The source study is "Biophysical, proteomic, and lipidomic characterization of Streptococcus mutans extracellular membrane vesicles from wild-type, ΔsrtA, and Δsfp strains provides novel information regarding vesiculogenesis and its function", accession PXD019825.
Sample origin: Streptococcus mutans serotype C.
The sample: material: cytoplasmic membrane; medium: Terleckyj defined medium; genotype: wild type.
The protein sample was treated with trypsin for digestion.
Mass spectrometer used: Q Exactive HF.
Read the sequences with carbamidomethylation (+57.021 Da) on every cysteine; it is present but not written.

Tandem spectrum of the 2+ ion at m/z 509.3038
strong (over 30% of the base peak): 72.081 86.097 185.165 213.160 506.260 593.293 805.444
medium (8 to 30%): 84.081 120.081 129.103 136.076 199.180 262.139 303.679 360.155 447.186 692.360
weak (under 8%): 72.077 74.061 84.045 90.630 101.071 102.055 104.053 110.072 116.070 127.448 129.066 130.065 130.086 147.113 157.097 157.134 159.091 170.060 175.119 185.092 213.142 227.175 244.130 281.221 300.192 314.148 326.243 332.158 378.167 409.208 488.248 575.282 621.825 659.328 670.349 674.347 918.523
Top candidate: VLLVSPFDK - firm, 99%
Calculated monoisotopic mass: 1016.5906 Da
Precursor error: +2.4 ppm
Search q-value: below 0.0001
Precursor neutral mass: 1016.593 Da
Peak labels:
ion	m/z
y1	147.11
y2	262.14
y3	409.21
y4	506.26
y5	593.29
y6	692.36
y7	805.44
y8	918.52
b2	213.16
b3	326.24
y1-H2O	129.10
y1-NH3	130.09
y2-H2O	244.13
y4-H2O	488.25
y5-H2O	575.28
y6-H2O	674.35
a2	185.17
internal-SP-CO	157.10
internal-SP	185.09
internal-LL-CO	199.18
internal-LL	227.18
internal-LVS	300.19
internal-SPF-H2O	314.15
internal-SPF	332.16
internal-PFD	360.16
internal-SPFD	447.19
immonium V	72.08
immonium K-NH3	84.08
immonium L/I	86.10
immonium F	120.08